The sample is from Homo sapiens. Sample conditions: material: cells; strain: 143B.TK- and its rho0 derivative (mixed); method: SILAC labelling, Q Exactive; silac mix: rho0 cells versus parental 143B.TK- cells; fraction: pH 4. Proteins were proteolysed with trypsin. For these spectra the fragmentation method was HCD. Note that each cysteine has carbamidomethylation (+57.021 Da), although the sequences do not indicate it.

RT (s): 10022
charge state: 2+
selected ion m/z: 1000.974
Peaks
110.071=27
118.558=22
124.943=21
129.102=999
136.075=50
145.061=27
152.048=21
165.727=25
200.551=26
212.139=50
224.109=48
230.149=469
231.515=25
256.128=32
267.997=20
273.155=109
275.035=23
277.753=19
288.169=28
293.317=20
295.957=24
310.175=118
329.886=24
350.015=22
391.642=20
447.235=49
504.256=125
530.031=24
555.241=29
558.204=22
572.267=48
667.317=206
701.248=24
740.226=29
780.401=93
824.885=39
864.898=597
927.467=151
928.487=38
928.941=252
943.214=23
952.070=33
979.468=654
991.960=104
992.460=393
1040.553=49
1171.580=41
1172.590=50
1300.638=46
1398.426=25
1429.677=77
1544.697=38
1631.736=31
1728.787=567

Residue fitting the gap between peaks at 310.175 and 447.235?
The residue mass of histidine (H) is 137.059, which matches the gap of 137.060.

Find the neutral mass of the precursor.
In daltons, 1999.933, from (m/z − 1.00728) × 2.

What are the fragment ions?
310.175 (y2+ +YK); 447.235 (y3+ +H); 504.256 (y4+ +G); 667.317 (y5+ +Y); 780.401 (y6+ +I); 927.467 (y7+ +F); 1040.553 (y8+ +L); 1300.638 (y10+ +EM); 1429.677 (y11+ +E); 1544.697 (y12+ +D); 1631.736 (y13+ +S); 1728.787 (y14+ +P); 864.898 (y14++); 928.941 (y15++ +K); 145.061 (b1+ +[Carbamyl]-T); 273.155 (b2+ +K); 572.267 (b5+ +PSD); 129.102 (y1-H2O+); 256.128 (b2-NH3+); 555.241 (b5-NH3+); 991.960 (parent-H2O++); 992.460 (parent-NH3++); 558.204 (internal-PSDEE); 110.071 (imm. H); 136.075 (imm. Y)

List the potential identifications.
[Carbamyl]-TKPSDEEMLFIYGHYK
ID confidence: 0.99

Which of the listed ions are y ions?
y2, y3, y4, y5, y6, y7, y8, y10, y11, y12, y13, y14 and y15.

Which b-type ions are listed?
b1, b2 and b5.

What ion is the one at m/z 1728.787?
The ion y14+ accounts for m/z 1728.787: the last 14 residues (PSDEEMLFIYGHYK), charge 1+.

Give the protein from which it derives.
Acyl-CoA-binding protein (DBI, P07108), residues 18 to 33.